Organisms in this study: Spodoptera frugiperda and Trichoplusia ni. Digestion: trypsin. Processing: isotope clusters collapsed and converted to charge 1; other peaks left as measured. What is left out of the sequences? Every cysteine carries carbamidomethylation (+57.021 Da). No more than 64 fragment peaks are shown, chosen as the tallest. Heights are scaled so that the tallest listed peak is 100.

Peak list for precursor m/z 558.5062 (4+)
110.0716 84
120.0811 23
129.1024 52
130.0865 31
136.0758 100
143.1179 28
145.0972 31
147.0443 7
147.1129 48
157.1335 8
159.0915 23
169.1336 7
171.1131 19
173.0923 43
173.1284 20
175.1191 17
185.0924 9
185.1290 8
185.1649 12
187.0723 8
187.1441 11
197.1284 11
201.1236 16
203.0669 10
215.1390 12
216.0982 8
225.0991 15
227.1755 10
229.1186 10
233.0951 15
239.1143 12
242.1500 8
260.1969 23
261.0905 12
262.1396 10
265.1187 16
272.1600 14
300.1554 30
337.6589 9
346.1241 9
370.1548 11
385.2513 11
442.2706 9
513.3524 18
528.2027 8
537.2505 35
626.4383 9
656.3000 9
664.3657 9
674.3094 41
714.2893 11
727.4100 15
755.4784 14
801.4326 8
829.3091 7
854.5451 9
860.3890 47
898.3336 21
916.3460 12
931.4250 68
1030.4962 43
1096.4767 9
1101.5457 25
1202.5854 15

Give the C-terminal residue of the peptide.
Lysine [K].

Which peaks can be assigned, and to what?
147.1129: y1
262.1396: y2
537.2505: y5
674.3094: y6
337.6589: y6 2+
860.3890: y7
931.4250: y8
1030.4962: y9
1202.5854: y11
233.0951: b2
370.1548: b3
714.2893: b6
829.3091: b7
916.3460: b8
129.1024: y1-H2O
130.0865: y1-NH3
656.3000: y6-H2O
898.3336: b8-H2O
143.1179: internal-AV-CO
145.0972: internal-TA-CO
171.1131: internal-AV
173.0923: internal-TA
173.1284: internal-SL-CO
187.1441: internal-LT-CO
197.1284: internal-LT-H2O
201.1236: internal-SL
203.0669: internal-DS
215.1390: internal-LT
216.0982: internal-SQ
225.0991: internal-HS
239.1143: internal-TH
242.1500: internal-AVA
272.1600: internal-TAV
110.0716: immonium H
159.0915: immonium W

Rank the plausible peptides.
MTHSQEDSLTAVAWHSTSDK (confidence 99%)

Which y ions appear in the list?
y1, y2, y5, y6, y7, y8, y9 and y11.

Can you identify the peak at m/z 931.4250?
That peak, m/z 931.4250, is y8: the last 8 residues (AWHSTSDK), charge 1+.